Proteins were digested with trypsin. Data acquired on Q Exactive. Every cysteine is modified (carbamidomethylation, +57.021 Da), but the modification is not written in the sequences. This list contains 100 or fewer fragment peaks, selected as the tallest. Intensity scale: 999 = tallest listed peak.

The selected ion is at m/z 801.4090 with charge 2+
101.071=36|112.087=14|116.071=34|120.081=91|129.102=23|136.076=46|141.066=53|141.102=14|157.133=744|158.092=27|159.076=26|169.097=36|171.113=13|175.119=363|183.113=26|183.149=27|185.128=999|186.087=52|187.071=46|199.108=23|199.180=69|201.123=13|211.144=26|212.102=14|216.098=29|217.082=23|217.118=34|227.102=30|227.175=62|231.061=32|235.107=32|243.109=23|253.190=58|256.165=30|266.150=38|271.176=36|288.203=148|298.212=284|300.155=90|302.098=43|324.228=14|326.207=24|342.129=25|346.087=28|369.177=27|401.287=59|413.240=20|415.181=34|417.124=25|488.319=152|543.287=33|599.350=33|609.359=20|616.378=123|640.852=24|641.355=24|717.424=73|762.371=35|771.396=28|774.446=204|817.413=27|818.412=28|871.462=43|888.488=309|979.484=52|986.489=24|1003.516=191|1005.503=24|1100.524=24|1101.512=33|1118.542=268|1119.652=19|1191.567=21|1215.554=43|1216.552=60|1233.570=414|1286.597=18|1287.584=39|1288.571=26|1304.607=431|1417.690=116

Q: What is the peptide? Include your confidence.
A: ALLADDDNGTQSIIR, 99%

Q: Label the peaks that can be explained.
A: 101.071 -> imm. Q | 112.087 -> imm. R-NH3 | 141.066 -> int. GT-H2O | 157.133 -> a2 | 158.092 -> y1-NH3 | 159.076 -> int. GT | 175.119 -> y1 | 183.113 -> int. SI-H2O | 185.128 -> b2 | 187.071 -> int. AD | 199.180 -> int. LL-CO | 201.123 -> int. SI | 216.098 -> int. QS | 227.175 -> int. LL | 231.061 -> int. DD | 271.176 -> y2-NH3 | 288.203 -> y2 | 298.212 -> b3 | 300.155 -> int. LAD | 302.098 -> int. ADD | 346.087 -> int. DDD | 401.287 -> y3 | 413.240 -> int. LLAD | 415.181 -> int. LADD | 417.124 -> int. ADDD | 488.319 -> y4 | 599.350 -> y5-NH3 | 616.378 -> y5 | 717.424 -> y6 | 774.446 -> y7 | 871.462 -> y8-NH3 | 888.488 -> y8 | 986.489 -> y9-NH3 | 1003.516 -> y9 | 1100.524 -> y10-H2O | 1101.512 -> y10-NH3 | 1118.542 -> y10 | 1215.554 -> y11-H2O | 1216.552 -> y11-NH3 | 1233.570 -> y11 | 1286.597 -> y12-H2O | 1287.584 -> y12-NH3 | 1304.607 -> y12 | 1417.690 -> y13